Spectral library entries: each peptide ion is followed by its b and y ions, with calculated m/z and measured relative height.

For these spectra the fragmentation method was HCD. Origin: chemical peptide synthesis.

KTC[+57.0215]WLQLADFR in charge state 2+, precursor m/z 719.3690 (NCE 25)
175.119 4 y1
230.150 6 b2
322.187 100 y2
390.181 3 b3
437.214 5 y3
508.251 9 y4
576.260 4 b4
604.798 6 y9^2
621.336 9 y5
655.322 6 y10^2
689.344 15 b5
749.394 15 y6
817.403 4 b6
862.478 14 y7
930.487 4 b7
1001.524 4 b8
1048.557 11 y8
1116.551 55 b9
1208.588 13 y9
1309.636 14 y10

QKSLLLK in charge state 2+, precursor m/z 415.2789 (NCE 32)
147.113 100 y1
257.161 2 b2
260.197 60 y2
344.193 2 b3
351.250 5 y6^2
373.281 30 y3
486.365 10 y4
570.361 3 b5
573.397 63 y5
683.445 2 b6
701.492 8 y6

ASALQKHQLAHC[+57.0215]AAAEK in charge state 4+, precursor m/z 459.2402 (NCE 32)
147.113 66 y1
159.076 62 b2
276.155 18 y2
325.152 5 y6^2
347.193 23 y3
393.682 35 y7^2
418.230 32 y4
429.200 13 y8^2
449.231 21 b12^3
455.235 12 y12^3
472.910 6 b13^3
485.742 11 y9^2
489.267 42 y5
497.921 17 y13^3
535.616 69 y14^3
549.772 14 y10^2
559.295 81 y15^3
588.305 85 y16^3
593.328 13 b11^2
618.301 100 y11^2
649.297 56 y6
673.343 24 b12^2
682.349 48 y12^2
708.862 22 b13^2
744.380 30 b14^2
746.378 25 y13^2
786.356 33 y7
802.920 17 y14^2
857.393 26 y8
970.477 18 y9
1098.536 11 y10
1235.595 4 y11

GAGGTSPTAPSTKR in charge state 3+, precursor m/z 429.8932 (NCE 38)
129.066 36 b2
175.119 23 y1
186.087 5 b3
243.109 1 b4
294.677 20 y5^2
303.214 4 y2
330.195 5 y6^2
380.719 2 y7^2
404.262 7 y3
429.246 22 y8^2
472.762 4 y9^2
491.294 22 y4
588.346 100 y5
659.383 37 y6
760.431 36 y7
857.484 52 y8
944.516 6 y9

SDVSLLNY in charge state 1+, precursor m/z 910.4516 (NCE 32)
182.081 13 y1
203.066 38 b2
296.124 51 y2
302.135 100 b3
389.167 89 b4
409.208 9 y3
502.251 72 b5
615.335 28 b6

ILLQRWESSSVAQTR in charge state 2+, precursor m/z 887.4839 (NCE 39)
175.119 100 y1
227.175 98 b2
276.167 15 y2
340.259 12 b3
475.262 26 y4
624.419 29 b5
653.829 7 y11^2
661.363 18 y6
717.858 10 y12^2
748.395 31 y7
830.942 9 y14^2
835.427 62 y8
939.541 26 b7
964.469 46 y9
1150.549 73 y10
1200.637 27 b10
1299.706 14 b11
1370.743 18 b12

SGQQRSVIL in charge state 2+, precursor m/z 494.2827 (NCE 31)
132.102 17 y1
145.061 5 b2
245.186 16 y2
273.119 2 b3
322.659 6 b6^2
372.193 8 b7^2
557.279 8 b5
587.388 3 y5
644.311 20 b6
743.379 100 b7
843.505 5 y7
856.464 25 b8